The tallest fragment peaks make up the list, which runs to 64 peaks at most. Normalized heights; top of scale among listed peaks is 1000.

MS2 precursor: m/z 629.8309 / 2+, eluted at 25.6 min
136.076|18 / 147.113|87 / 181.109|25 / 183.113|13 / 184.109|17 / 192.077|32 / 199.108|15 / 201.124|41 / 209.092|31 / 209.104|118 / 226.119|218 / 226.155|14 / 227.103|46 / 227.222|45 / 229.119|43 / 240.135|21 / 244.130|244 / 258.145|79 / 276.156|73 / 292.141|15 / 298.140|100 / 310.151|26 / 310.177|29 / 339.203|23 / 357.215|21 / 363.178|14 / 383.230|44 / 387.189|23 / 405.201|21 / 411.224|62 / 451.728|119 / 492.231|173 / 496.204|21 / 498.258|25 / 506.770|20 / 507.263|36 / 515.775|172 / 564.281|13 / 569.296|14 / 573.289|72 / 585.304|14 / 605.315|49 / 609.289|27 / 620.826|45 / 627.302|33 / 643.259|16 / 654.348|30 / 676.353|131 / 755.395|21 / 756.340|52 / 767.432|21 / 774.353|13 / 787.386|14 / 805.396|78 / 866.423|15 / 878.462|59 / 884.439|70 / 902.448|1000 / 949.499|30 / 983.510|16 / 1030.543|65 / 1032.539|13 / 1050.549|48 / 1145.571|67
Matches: {"IDKPEAISEEK": "99%"}
Chemical formula: C54H91N13O21
Error: +1.6 ppm
Intensity explained: 76%
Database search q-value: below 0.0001
Residues the ladder does not order: none
What each peak is:
136.076|18 "?" / 147.113|87 "y1" / 181.109|25 "?" / 183.113|13 "?" / 184.109|17 "?" / 192.077|32 "?" / 199.108|15 "int. PE-CO" / 201.124|41 "a2" / 209.092|31 "int. PE-H2O" / 209.104|118 "?" / 226.119|218 "?" / 226.155|14 "int. KP" / 227.103|46 "int. PE" / 227.222|45 "?" / 229.119|43 "b2" / 240.135|21 "?" / 244.130|244 "int. DK" / 258.145|79 "y2-H2O" / 276.156|73 "y2" / 292.141|15 "?" / 298.140|100 "int. PEA" / 310.151|26 "?" / 310.177|29 "?" / 339.203|23 "b3-H2O" / 357.215|21 "b3" / 363.178|14 "?" / 383.230|44 "?" / 387.189|23 "y3-H2O" / 405.201|21 "y3" / 411.224|62 "int. PEAI" / 451.728|119 "y8++" / 492.231|173 "y4" / 496.204|21 "?" / 498.258|25 "int. PEAIS" / 506.770|20 "y9-H2O++" / 507.263|36 "y9-NH3++" / 515.775|172 "y9++" / 564.281|13 "y10-H2O++" / 569.296|14 "?" / 573.289|72 "y10++" / 585.304|14 "?" / 605.315|49 "y5" / 609.289|27 "?" / 620.826|45 "prec-H2O++" / 627.302|33 "int. PEAISE" / 643.259|16 "?" / 654.348|30 "b6" / 676.353|131 "y6" / 755.395|21 "?" / 756.340|52 "?" / 767.432|21 "b7" / 774.353|13 "?" / 787.386|14 "y7-H2O" / 805.396|78 "y7" / 866.423|15 "?" / 878.462|59 "?" / 884.439|70 "y8-H2O" / 902.448|1000 "y8" / 949.499|30 "?" / 983.510|16 "b9" / 1030.543|65 "y9" / 1032.539|13 "?" / 1050.549|48 "?" / 1145.571|67 "y10"

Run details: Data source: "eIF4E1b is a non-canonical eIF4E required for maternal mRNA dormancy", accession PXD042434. Taxonomy: Danio rerio. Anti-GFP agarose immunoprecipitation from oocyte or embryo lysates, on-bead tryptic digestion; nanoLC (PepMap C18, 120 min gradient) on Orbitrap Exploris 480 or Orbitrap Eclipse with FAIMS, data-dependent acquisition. The protein sample was treated with trypsin for digestion. The peptide ions were fragmented by HCD.